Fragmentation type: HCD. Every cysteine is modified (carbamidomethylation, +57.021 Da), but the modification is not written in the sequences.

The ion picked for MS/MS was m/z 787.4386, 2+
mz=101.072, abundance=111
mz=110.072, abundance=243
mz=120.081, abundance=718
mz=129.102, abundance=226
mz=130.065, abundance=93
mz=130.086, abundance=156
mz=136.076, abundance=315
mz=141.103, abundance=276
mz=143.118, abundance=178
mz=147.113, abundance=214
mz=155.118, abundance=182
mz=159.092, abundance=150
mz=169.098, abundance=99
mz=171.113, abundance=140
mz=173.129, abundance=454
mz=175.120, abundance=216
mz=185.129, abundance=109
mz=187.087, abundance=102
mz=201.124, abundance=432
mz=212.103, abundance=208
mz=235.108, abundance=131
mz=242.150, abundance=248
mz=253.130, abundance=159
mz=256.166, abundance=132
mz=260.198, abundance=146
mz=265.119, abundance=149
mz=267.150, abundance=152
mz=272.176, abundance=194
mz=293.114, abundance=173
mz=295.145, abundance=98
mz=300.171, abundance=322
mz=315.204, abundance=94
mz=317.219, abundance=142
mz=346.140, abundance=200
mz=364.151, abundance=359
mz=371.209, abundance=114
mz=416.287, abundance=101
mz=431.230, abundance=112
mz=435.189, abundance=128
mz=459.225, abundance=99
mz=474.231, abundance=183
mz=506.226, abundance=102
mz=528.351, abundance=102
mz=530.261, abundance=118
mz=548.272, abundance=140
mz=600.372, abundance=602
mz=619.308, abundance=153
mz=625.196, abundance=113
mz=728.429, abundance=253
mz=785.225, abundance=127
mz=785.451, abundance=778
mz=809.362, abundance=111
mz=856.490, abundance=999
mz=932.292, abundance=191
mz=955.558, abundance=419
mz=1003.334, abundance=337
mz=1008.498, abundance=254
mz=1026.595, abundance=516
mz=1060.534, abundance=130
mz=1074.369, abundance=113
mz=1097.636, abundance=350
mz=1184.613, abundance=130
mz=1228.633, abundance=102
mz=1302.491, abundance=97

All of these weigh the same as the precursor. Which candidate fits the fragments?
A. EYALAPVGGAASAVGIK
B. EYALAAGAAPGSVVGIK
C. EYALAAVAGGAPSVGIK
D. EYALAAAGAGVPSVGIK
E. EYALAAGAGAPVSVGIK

Answer: C
In terms of matched b and y ions, the counts are 9 for A, 11 for B, 15 for C, 12 for D and 11 for E.

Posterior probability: 99%
Matched peaks: y1-H2O at 129.102; y1-NH3 at 130.086; immonium Y at 136.076; int AP-CO at 141.103; int AV-CO at 143.118; y1 at 147.113; int AP at 169.098; int AV at 171.113; int AL at 185.129; int YA at 235.108; int AAV at 242.150; int ALA at 256.166; y2 at 260.198; a2 at 265.119; b2 at 293.114; y3 at 317.219; b3-H2O at 346.140; b3 at 364.151; y4 at 416.287; b4-H2O at 459.225; b5-H2O at 530.261; b5 at 548.272; y6 at 600.372; b6 at 619.308; y8 at 728.429; y9 at 785.451; y10 at 856.490; y11 at 955.558; y12 at 1026.595; y13 at 1097.636